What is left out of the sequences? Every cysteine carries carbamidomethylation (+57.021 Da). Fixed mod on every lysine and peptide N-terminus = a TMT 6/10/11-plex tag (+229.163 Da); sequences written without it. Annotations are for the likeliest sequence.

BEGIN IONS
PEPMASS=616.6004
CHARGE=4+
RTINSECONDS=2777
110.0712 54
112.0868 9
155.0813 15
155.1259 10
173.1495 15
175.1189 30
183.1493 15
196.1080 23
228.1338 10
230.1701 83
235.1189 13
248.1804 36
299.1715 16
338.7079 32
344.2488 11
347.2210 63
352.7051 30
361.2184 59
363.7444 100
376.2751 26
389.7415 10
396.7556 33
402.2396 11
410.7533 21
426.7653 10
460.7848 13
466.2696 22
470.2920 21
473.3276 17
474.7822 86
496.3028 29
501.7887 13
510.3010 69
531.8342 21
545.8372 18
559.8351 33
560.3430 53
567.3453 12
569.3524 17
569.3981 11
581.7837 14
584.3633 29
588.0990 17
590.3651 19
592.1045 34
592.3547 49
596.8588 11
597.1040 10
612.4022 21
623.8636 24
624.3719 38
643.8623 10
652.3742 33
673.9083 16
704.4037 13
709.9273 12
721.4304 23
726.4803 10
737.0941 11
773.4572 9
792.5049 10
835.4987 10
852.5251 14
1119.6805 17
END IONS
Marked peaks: y1 +R = 175.1189 | y4 +PPK = 726.4803 | y4^2 = 363.7444 | b4 = 721.4304 | b4^2 = 361.2184 | b5^2 +V = 410.7533 | b6^2 +Q = 474.7822 | b7^2 +A = 510.3010 | b8^2 +V = 559.8351 | b9^2 +Q = 623.8636 | b10^2 +G = 652.3742 | y3-17 = 612.4022 | y6-98 = 852.5251 | y6-98^2 = 426.7653 | y8-98^2 = 531.8342 | y9-98 = 1119.6805 | y9-98^2 = 560.3430 | y10-98^2 = 624.3719 | y11-98^2 = 673.9083 | y13-98^2 = 773.4572 | b2-17 = 470.2920 | b3-17 = 567.3453 | b4-17 = 704.4037 | b4-17^2 = 352.7051 | b5-17^2 = 402.2396 | b6-17^2 = 466.2696 | b7-17^2 = 501.7887 | b10-17^2 = 643.8623 | p-98^4 = 592.1045 | internal GP = 155.0813 | internal VQ = 228.1338 | internal PH = 235.1189 | internal VQA = 299.1715 | imm. H = 110.0712 | imm. R-17 = 112.0868 | cleaved tag = 230.1701 | p-98^4 isotope = 592.3547
Leading candidate: RTPHVQAVQGPLGS[Phospho]PPKR - 99%
Modified residues: phosphorylation on S14
Calculated mass: 2462.3677 Da
Explained intensity: 68%
Bond coverage: 9 of 17
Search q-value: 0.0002
Organism: Homo sapiens

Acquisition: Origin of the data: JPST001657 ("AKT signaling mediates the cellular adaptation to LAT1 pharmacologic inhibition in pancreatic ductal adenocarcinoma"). Organism: Homo sapiens. The digest was prepared with trypsin. The mass spectrometer was Q Exactive.